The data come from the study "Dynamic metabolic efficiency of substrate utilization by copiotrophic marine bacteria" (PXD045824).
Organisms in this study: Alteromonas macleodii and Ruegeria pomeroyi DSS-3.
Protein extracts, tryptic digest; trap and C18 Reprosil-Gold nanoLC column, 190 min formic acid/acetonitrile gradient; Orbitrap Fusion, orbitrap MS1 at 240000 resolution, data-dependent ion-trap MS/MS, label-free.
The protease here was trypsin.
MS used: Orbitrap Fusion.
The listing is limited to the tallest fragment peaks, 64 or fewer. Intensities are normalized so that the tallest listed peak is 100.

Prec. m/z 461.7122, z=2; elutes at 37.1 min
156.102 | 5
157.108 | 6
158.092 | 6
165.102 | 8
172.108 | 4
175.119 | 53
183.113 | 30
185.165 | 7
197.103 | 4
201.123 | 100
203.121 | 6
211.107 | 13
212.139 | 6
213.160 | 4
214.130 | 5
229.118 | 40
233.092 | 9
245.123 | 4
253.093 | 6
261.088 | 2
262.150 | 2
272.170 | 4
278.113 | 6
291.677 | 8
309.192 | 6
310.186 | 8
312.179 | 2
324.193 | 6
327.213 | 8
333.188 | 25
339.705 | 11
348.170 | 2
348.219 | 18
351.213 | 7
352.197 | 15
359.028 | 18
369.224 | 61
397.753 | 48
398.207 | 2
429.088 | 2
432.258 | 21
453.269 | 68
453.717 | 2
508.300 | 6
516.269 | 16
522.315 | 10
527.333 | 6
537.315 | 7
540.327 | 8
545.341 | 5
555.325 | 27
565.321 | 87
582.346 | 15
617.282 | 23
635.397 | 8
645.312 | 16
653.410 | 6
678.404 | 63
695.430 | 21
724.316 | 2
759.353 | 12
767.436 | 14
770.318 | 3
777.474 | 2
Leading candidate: YNEGFHR
Match probability: 90%
Chemical formula: C41H55N13O12; Mass error: +0.6 ppm; Cleavages seen: 5 of 6; Order taken from the database: G4-F5
Ion assignments: 157.11 [y1-H2O]; 158.09 [y1-NH3]; 175.12 [y1]; 261.09 [b2-NH3]; 278.11 [b2]; 312.18 [y2]; 516.27 [y4]; 645.31 [y5]; 759.35 [y6]
Further peaks fit a co-eluting peptide: EVIGRPPR (2+), giving 229.12 [b2]; 272.17 [y2]; 369.22 [y3]; 555.33 [b5]; 582.35 [y5]; 695.43 [y6]